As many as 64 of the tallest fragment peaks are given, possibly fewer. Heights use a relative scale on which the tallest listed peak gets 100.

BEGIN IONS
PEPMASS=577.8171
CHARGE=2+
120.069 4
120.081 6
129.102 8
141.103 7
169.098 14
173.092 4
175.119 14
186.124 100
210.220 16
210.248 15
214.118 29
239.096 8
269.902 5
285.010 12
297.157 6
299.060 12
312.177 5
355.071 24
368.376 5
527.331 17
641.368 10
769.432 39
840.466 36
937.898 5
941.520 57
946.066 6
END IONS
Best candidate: NVTAGANPVGVR, 0.99
Mods: none
Monoisotopic mass: 1153.6204 Da
Precursor error: -0.6 ppm
Share of listed intensity explained: 68%
Stretches of unproven order: N1-V2, G5-A6, P8-V11
Peaks accounted for: 175.12 y1; 527.33 y5; 641.37 y6; 769.43 y8; 840.47 y9; 941.52 y10; 214.12 b2; 297.16 b3-18; 186.12 a2; 173.09 int TA

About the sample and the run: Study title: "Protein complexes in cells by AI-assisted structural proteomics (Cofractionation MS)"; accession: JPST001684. Species sampled: Bacillus subtilis subsp. subtilis str. 168. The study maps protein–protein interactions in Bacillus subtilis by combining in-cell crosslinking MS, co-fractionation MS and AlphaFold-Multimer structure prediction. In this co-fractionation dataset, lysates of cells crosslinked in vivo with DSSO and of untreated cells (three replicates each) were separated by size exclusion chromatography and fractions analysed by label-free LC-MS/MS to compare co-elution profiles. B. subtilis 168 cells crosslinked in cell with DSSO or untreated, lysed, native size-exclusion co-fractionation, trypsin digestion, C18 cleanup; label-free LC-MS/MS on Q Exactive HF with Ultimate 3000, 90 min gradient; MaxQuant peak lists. Conditions of this sample: strain: 168. Digestion of the proteins employed trypsin.